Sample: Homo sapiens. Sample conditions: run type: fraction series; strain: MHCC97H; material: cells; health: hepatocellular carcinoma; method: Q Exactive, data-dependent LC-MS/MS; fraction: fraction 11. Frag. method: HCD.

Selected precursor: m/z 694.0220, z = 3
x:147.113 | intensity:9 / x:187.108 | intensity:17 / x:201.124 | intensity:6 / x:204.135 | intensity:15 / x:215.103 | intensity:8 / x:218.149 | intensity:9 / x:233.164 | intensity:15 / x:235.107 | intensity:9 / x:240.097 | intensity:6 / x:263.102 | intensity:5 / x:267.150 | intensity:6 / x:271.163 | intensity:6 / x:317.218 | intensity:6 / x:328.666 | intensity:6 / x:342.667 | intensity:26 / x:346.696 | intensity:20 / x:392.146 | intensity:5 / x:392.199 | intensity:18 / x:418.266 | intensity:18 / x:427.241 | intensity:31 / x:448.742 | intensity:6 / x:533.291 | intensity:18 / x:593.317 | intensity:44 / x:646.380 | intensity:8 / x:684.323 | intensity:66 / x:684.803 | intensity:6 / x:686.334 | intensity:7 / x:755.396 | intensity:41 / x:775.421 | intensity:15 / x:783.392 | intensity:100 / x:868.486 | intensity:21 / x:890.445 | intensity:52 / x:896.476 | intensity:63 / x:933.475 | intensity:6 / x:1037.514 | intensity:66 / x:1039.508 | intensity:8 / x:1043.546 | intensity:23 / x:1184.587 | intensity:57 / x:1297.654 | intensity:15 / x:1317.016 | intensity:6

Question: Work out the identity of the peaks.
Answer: [(147.11, "y1"), (201.12, "y2-17"), (218.15, "y2"), (235.11, "int FD-28"), (263.10, "int FD"), (267.15, "y5^2+"), (342.67, "b6^2+"), (392.15, "int FDE"), (392.20, "b7^2+"), (418.27, "y4"), (427.24, "b4"), (448.74, "b8^2+"), (533.29, "y5"), (646.38, "y6"), (684.32, "b6"), (755.40, "a7"), (775.42, "y7"), (783.39, "b7"), (868.49, "a8"), (890.45, "y8"), (896.48, "b8"), (1037.51, "y9"), (1043.55, "b9"), (1184.59, "y10"), (1297.65, "y11")]

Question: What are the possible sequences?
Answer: RQAAPC[+57.0215]VLFFDELDSIAK, 0.99